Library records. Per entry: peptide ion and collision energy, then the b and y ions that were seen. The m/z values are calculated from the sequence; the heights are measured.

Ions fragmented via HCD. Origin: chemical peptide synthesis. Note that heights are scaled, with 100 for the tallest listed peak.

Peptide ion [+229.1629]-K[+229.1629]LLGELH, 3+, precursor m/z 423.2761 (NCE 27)
156.08 49 y1
269.16 11 y2
294.22 1 b1++
350.76 2 b2++
407.30 4 b3++
435.81 5 b4++
500.33 100 b5++
556.88 68 b6++
999.66 2 b5

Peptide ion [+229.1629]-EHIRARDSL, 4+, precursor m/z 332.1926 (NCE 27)
110.07 27 imm(H)
132.10 8 y1
219.13 6 y2
248.64 12 b2++
255.82 2 b4+++
323.19 9 y8+++
331.54 6 b6+++
359.21 74 b1
369.88 100 b7+++
398.89 37 b8+++
415.75 59 y7++
484.28 13 y8++
496.27 14 b2
561.30 4 y5

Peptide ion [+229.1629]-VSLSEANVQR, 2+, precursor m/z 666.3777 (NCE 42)
175.12 100 y1
303.18 17 y2
329.24 53 b1
402.25 11 y3
416.27 47 b2
516.29 8 y4
529.35 42 b3
587.33 51 y5
616.39 40 b4
716.37 7 y6
745.43 88 b5
803.40 22 y7
816.47 56 b6
916.48 14 y8
930.51 66 b7
1003.52 57 y9
1029.58 6 b8

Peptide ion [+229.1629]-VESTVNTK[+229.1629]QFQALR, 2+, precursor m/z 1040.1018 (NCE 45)
175.12 100 y1
288.20 14 y2
329.24 83 b1
359.24 18 y3
458.28 77 b2
487.30 11 y4
545.31 43 b3
634.37 20 y5
646.36 51 b4
717.42 12 y10++
723.42 16 b9++
745.43 24 b5
762.43 17 y6
859.47 23 b6
960.52 18 b7
1119.68 9 y7
1317.78 18 b8

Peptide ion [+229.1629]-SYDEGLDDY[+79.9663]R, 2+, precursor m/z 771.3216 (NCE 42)
175.12 28 y1
317.20 19 b1
418.15 100 y2
480.27 7 b2
533.18 23 y3
595.29 35 b3
648.20 3 y4
724.34 11 b4
761.29 2 y5
781.36 18 b5
818.31 8 y6
894.44 3 b6
947.35 5 y7
1009.47 8 b7
1062.38 1 y8
1124.49 9 b8

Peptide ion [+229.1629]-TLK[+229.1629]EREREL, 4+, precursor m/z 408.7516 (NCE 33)
132.10 25 y1
331.22 78 b1
351.70 35 y5++
362.91 27 b5+++
396.90 14 y7+++
401.28 100 b3++
405.92 18 b6+++
417.25 18 y3
434.60 14 y8+++
457.95 20 b7+++
465.80 57 b4++
500.97 12 b8+++
546.29 25 y4
608.38 6 b6++

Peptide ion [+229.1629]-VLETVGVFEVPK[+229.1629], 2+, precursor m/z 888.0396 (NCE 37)
329.24 27 b1
376.28 9 y1
442.32 15 b2
473.33 100 y2
571.37 23 b3
572.40 13 y3
672.41 20 b4
701.44 5 y4
771.48 12 b5
828.50 19 b6
848.51 9 y5
927.57 15 b7
947.58 2 y6
1004.60 7 y7
1074.64 6 b8
1103.67 2 y8
1203.68 13 b9
1204.71 6 y9
1302.75 7 b10
1333.76 1 y10
1446.84 2 y11

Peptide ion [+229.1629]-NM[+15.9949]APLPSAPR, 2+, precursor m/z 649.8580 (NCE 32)
175.12 29 y1
272.17 29 y2
344.21 57 b1
491.25 29 b2
527.29 43 y5
562.29 43 b3
737.43 100 y7
772.42 71 b5
808.47 57 y8
955.50 14 y9
956.51 14 b7
1027.54 43 b8

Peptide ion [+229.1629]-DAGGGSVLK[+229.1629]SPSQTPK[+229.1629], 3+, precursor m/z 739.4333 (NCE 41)
237.17 1 y2++
345.20 42 b1
376.28 21 y1
416.23 14 b2
473.26 9 b3
473.33 100 y2
530.28 7 b4
574.38 15 y3
587.30 10 b5
622.37 32 b9++
665.89 20 b10++
674.33 36 b6
702.43 5 y4
722.45 3 y9++
757.93 5 b12++
771.98 1 y10++
773.40 29 b7
789.47 6 y5
821.96 8 b13++
872.49 3 b14++
886.52 39 y6
901.03 2 y14++
936.55 3 y15++
973.55 13 y7
1243.74 3 b9
1330.77 3 b10

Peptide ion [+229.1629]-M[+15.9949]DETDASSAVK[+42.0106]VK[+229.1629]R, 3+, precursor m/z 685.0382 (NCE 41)
175.12 62 y1
316.23 8 y3++
377.21 4 b1
401.28 11 y4++
486.33 11 y6++
492.23 6 b2
529.85 17 y7++
532.38 7 y2
573.36 13 y8++
608.88 100 y9++
621.28 5 b3
631.45 11 y3
666.40 40 y10++
716.92 24 y11++
781.44 27 y12++
801.55 16 y4
837.35 11 b5
838.95 26 y13++
900.62 11 y5
971.66 9 y6
1058.69 17 y7
1145.72 15 y8
1216.76 7 y9
1331.78 8 y10